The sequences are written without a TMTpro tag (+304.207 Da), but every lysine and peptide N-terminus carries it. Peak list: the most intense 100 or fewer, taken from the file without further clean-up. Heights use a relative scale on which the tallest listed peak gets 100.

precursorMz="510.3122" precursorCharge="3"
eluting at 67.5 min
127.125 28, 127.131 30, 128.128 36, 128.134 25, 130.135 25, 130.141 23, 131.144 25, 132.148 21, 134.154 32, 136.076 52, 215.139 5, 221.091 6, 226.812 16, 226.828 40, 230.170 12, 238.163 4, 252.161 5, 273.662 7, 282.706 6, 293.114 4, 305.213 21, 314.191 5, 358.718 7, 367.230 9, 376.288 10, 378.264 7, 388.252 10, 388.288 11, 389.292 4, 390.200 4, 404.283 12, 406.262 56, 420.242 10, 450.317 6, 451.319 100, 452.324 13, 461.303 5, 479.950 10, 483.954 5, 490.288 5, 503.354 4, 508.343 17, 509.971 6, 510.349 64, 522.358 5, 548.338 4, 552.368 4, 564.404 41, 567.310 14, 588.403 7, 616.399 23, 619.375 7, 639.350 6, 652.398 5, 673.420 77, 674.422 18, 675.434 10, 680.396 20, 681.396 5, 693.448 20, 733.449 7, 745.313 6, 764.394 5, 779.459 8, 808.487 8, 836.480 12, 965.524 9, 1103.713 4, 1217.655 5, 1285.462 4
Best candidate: TPLGYELK 99%
Formula: C59[13C]14H119N11[15N]4O19
Calculated mass: 1527.9158 Da
Error: -0.7 ppm
Backbone bonds with an ion: 6 of 7
Protein's organism: Bdellovibrio bacteriovorus
Neutral mass: 1527.915 Da
Stretches of unproven order: P2-L3
Explained peaks: {"127.125": "reporter ion", "127.131": "reporter ion", "128.128": "reporter ion", "128.134": "reporter ion", "130.135": "reporter ion", "130.141": "reporter ion", "131.144": "reporter ion", "132.148": "reporter ion", "134.154": "reporter ion", "136.076": "immonium Y", "221.091": "int. GY", "282.706": "y2^2+", "293.114": "int. YE", "305.213": "intact tag", "378.264": "a1", "406.262": "b1", "420.242": "y4-17^2+", "451.319": "y1", "452.324": "y1 13C", "564.404": "y2", "588.403": "a3", "616.399": "b3", "673.420": "b4", "674.422": "b4 13C", "675.434": "y3-18", "693.448": "y3", "808.487": "a5", "836.480": "b5", "965.524": "b6"}

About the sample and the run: The sample under study is from Bdellovibrio bacteriovorus HD100. The sample: strain: HD100 and K-12 MG1655; material: cell pellet; genotype: wild type; medium: Ca/HEPES buffer. The sample was digested using trypsin. Acquired on Orbitrap Fusion Lumos.